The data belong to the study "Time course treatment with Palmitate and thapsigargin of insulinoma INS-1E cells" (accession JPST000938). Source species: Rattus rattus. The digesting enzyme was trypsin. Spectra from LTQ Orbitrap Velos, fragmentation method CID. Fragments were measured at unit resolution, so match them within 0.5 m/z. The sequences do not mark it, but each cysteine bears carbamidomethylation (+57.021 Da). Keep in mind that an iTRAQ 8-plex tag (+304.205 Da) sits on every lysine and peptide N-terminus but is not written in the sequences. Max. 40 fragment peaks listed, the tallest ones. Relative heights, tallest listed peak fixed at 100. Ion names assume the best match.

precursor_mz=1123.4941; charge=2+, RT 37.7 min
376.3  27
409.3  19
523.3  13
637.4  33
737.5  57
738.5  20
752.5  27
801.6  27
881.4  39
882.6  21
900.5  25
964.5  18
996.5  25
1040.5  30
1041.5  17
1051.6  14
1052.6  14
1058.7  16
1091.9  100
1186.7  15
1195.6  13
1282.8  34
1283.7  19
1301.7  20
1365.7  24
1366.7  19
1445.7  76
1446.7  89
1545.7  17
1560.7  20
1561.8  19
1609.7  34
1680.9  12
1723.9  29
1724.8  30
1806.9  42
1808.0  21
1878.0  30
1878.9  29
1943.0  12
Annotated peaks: y3 409.3; y5 637.4; y6 752.5; y7 881.4; y8 996.5; y10 1195.6; y11 1282.8; y12 1445.7; y13 1560.7; y14 1723.9; b1 376.3; b2 523.3; b4 801.6; b5 964.5; b6 1051.6; b9 1365.7; b11 1609.7; y7 iso1 882.6; y11 iso1 1283.7; b9 iso1 1366.7; y13 iso1 1561.8; y14 iso1 1724.8
Top hit: AM(+15.99)YDYSAQDEDEVSFR
Conf.: 99%
Alternatives: none
Calculated monoisotopic mass: 2244.9788 Da; Cleavages seen: 11 of 15